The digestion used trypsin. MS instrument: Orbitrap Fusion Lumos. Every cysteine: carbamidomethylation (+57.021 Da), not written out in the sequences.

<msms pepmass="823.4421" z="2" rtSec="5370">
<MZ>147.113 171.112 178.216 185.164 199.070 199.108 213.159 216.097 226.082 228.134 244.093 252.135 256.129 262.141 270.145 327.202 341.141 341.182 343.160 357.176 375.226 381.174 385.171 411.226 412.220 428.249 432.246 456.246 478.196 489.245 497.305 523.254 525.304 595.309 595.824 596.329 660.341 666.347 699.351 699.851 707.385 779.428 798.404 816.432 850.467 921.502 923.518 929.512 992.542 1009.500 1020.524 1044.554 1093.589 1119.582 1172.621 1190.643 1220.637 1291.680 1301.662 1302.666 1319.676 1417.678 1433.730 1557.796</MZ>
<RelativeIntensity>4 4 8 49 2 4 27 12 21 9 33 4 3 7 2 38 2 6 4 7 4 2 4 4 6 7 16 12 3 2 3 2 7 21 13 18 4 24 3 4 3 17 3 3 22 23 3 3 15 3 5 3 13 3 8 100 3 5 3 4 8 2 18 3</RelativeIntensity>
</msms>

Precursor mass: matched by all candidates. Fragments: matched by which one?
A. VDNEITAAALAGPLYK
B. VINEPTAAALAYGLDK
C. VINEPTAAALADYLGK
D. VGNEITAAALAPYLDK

Answer: B

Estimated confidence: 99%
Annotation: 147.11 = y1, 171.11 = int(GL), 185.16 = a2, 199.11 = int(PT), 213.16 = b2, 216.10 = int(NE-CO), 226.08 = int(NE-H2O), 228.13 = int(IN), 244.09 = int(NE), 252.14 = int(PTA-H2O), 262.14 = y2, 270.15 = int(PTA), 327.20 = b3, 341.18 = int(PTAA), 357.18 = int(INE), 375.23 = y3, 412.22 = int(PTAAA), 428.25 = a4, 432.25 = y4, 456.25 = b4, 525.30 = int(PTAAAL), 595.31 = y5, 595.82 = y12++, 596.33 = y12++ isotope, 660.34 = y13++, 666.35 = y6, 779.43 = y7, 850.47 = y8, 921.50 = y9, 992.54 = y10, 1093.59 = y11, 1172.62 = y12-H2O, 1190.64 = y12, 1301.66 = y13-H2O, 1302.67 = y13-NH3, 1319.68 = y13, 1433.73 = y14